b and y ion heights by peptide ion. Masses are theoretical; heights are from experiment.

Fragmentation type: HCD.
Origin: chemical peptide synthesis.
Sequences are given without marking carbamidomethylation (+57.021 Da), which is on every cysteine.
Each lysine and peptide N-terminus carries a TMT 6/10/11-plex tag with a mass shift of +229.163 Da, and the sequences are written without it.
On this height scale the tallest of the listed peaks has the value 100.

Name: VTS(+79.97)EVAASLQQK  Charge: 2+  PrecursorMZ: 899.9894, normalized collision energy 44
```
* 1073.652 / 2 <y8>
* 974.583 / 9 <y7>
* 903.546 / 5 <y6>
* 832.509 / 8 <y5>
* 632.393 / 18 <y3>
* 504.334 / 33 <y2>
* 430.286 / 26 <b2>
* 376.276 / 100 <y1>
* 329.239 / 88 <b1>
```

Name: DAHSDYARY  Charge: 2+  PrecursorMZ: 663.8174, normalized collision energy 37
```
* 989.453 / 15 <b7>
* 982.438 / 75 <y8>
* 911.401 / 12 <y7>
* 774.342 / 19 <y6>
* 755.352 / 87 <b5>
* 573.281 / 39 <b8^2>
* 572.283 / 100 <y4>
* 553.293 / 23 <b3>
* 495.230 / 11 <b7^2>
* 459.711 / 26 <b6^2>
* 416.234 / 25 <b2>
* 409.219 / 36 <y3>
* 378.180 / 63 <b5^2>
* 345.197 / 46 <b1>
* 320.666 / 12 <b4^2>
```

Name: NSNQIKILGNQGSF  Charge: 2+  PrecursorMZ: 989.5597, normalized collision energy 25
```
* 1369.857 / 22 <b8>
* 1256.773 / 18 <b7>
* 1192.689 / 15 <y9>
* 1143.689 / 13 <b6>
* 907.020 / 77 <b13^2>
* 863.504 / 44 <b12^2>
* 834.994 / 73 <b11^2>
* 786.431 / 27 <b5>
* 770.964 / 36 <b10^2>
* 722.347 / 23 <y7>
* 713.943 / 24 <b9^2>
* 685.432 / 100 <b8^2>
* 673.347 / 11 <b4>
* 628.890 / 48 <b7^2>
* 609.263 / 18 <y6>
* 438.198 / 11 <y4>
* 344.213 / 16 <b1>
```

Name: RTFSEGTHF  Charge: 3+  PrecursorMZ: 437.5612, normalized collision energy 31
```
* 1008.531 / 16 <b7>
* 907.484 / 13 <b6>
* 850.462 / 5 <b5>
* 721.419 / 2 <b4>
* 677.289 / 6 <y6>
* 590.257 / 2 <y5>
* 573.299 / 9 <b8^2>
* 504.769 / 100 <b7^2>
* 461.214 / 3 <y4>
* 454.245 / 35 <b6^2>
* 425.735 / 19 <b5^2>
* 404.193 / 2 <y3>
* 361.213 / 3 <b4^2>
* 303.145 / 16 <y2>
* 166.086 / 25 <y1>
```

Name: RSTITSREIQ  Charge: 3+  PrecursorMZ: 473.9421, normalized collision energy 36
```
* 1034.548 / 8 <y9>
* 947.516 / 12 <y8>
* 875.515 / 4 <b6>
* 846.468 / 15 <y7>
* 733.384 / 100 <y6>
* 637.375 / 10 <b9^2>
* 632.336 / 75 <y5>
* 580.833 / 17 <b8^2>
* 545.304 / 10 <y4>
* 516.312 / 8 <b7^2>
* 473.303 / 15 <b2>
* 438.261 / 21 <b6^2>
* 394.745 / 21 <b5^2>
* 367.196 / 4 <y6^2>
* 344.221 / 10 <b4^2>
* 287.679 / 21 <b3^2>
* 260.160 / 12 <y2>
* 237.155 / 12 <b2^2>
* 193.639 / 27 <b1^2>
* 147.076 / 98 <y1>
```

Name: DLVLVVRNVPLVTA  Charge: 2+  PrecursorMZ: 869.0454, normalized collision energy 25
```
* 1392.894 / 9 <y13>
* 1237.783 / 17 <b9>
* 1180.741 / 13 <y11>
* 1067.657 / 8 <y10>
* 968.589 / 8 <y9>
* 824.522 / 50 <b13^2>
* 773.998 / 100 <b12^2>
* 769.502 / 13 <b5>
* 724.464 / 22 <b11^2>
* 670.434 / 12 <b4>
* 667.922 / 7 <b10^2>
* 619.395 / 13 <b9^2>
* 557.350 / 27 <b3>
* 512.839 / 5 <b7^2>
* 500.308 / 30 <y5>
* 458.281 / 18 <b2>
* 345.197 / 20 <b1>
* 191.103 / 9 <y2>
```

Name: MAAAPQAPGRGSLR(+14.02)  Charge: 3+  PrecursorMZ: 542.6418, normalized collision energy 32
```
* 870.471 / 8 <b7>
* 799.433 / 8 <b6>
* 756.448 / 3 <y7>
* 719.395 / 28 <b13^2>
* 662.853 / 8 <b12^2>
* 633.357 / 39 <y13^2>
* 597.839 / 19 <y12^2>
* 590.827 / 6 <b10^2>
* 574.322 / 100 <b4>
* 562.320 / 10 <y11^2>
* 526.802 / 18 <y10^2>
* 503.285 / 23 <b3>
* 446.272 / 8 <y4>
* 432.248 / 9 <b2>
* 414.246 / 5 <y8^2>
* 378.727 / 14 <y7^2>
* 361.211 / 19 <b1>
* 302.219 / 2 <y2>
* 189.135 / 47 <y1>
```

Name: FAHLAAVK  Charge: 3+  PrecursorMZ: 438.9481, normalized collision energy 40
```
* 730.502 / 2 <y5>
* 698.419 / 1 <b4>
* 617.418 / 29 <y4>
* 585.335 / 50 <b3>
* 546.381 / 29 <y3>
* 475.344 / 24 <y2>
* 448.276 / 100 <b2>
* 420.750 / 1 <b6^2>
* 385.232 / 6 <b5^2>
* 377.239 / 25 <b1>
* 376.276 / 42 <y1>
* 349.713 / 9 <b4^2>
* 293.171 / 48 <b3^2>
```

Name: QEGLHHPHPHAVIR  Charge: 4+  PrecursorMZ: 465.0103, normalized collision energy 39
```
* 931.495 / 11 <b6>
* 926.532 / 13 <y8>
* 829.479 / 9 <y7>
* 794.436 / 65 <b5>
* 692.420 / 85 <y6>
* 657.377 / 74 <b4>
* 595.367 / 43 <y5>
* 583.307 / 17 <b8^2>
* 544.293 / 61 <b3>
* 532.299 / 4 <y9^2>
* 514.777 / 9 <b7^2>
* 487.271 / 22 <b2>
* 467.244 / 9 <b10^3>
* 466.251 / 24 <b6^2>
* 463.770 / 7 <y8^2>
* 458.309 / 100 <y4>
* 415.243 / 9 <y7^2>
* 397.722 / 11 <b5^2>
* 387.271 / 26 <y3>
* 358.229 / 20 <b1>
* 346.714 / 41 <y6^2>
* 298.187 / 80 <y5^2>
* 288.203 / 7 <y2>
* 175.119 / 43 <y1>
```